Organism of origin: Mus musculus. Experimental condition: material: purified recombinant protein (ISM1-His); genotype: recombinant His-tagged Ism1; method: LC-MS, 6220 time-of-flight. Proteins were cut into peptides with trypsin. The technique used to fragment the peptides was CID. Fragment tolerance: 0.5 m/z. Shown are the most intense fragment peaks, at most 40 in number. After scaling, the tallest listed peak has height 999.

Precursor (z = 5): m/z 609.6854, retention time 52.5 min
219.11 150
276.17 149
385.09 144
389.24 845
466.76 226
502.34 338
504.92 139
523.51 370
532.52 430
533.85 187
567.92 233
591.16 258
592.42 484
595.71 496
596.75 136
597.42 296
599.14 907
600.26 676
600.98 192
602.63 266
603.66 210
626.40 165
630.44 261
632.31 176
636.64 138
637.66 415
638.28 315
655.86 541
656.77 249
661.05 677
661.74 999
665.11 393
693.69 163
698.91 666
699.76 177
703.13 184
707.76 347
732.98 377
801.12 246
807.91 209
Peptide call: SMLSLESTTLAAQHC[+71.0371]C[+71.0371]YGDNM[+15.9949]QLITR (0.85)
Source protein: Isthmin-1 (Ism1, A2ATD1)
Location: 361-386
Protein's organism: Mus musculus
Neutral mass: 3043.391 Da
Fragment matches:
- b2, 219.11
- y2, 276.17
- y3, 389.24
- y4, 502.34
- y5, 630.44
- y15+++, 637.66
- y18+++, 732.98